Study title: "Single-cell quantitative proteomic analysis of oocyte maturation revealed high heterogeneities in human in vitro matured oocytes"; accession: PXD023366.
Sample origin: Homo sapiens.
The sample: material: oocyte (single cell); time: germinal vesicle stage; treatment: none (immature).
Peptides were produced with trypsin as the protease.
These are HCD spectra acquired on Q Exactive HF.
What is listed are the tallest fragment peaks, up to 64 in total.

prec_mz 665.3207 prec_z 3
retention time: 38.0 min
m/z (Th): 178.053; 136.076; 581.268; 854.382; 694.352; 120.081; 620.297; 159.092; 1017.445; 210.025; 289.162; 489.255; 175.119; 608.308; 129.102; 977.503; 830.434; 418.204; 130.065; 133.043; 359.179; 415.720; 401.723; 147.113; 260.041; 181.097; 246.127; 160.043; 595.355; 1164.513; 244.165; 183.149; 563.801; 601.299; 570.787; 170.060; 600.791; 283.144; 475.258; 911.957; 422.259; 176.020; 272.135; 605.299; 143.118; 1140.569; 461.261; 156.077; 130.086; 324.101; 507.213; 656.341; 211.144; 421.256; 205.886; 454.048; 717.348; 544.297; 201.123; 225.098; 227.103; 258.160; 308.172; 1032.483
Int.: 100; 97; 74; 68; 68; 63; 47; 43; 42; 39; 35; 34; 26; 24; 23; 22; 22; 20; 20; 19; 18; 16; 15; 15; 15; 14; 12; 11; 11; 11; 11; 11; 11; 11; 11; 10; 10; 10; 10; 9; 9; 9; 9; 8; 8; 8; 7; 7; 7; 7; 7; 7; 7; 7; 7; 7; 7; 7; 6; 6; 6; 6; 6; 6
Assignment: LTHHMPLFYC[Carbamidomethyl]LYENR
Estimated probability: 0.99
Modifications: carbamidomethylation on C10
Molecular formula: C91H132N24O23S2
Calculated monoisotopic mass: 1992.9339 Da
Backbone bonds with an ion: 11 of 14
Source protein: NACHT, LRR and PYD domains-containing protein 11 (NLRP11, P59045)
Protein positions: 539-553
Protein's organism: Homo sapiens
Neutral mass: 1992.940 Da
Marked peaks: 175.119 (y1), 289.162 (y2), 418.204 (y3), 581.268 (y4), 694.352 (y5), 854.382 (y6), 1017.445 (y7), 1164.513 (y8), 489.255 (b4), 620.297 (b5), 717.348 (b6), 359.179 (b6²⁺), 830.434 (b7), 415.720 (b7²⁺), 977.503 (b8), 1140.569 (b9), 570.787 (b9²⁺), 272.135 (y2-NH3), 461.261 (a4), 183.149 (int(PL-CO)), 211.144 (int(PL)), 324.101 (int(YC[Carbamidomethyl])), 507.213 (int(THHM)), 120.081 (Imm-F), 133.043 (Imm-C(cam)), 136.076 (Imm-Y)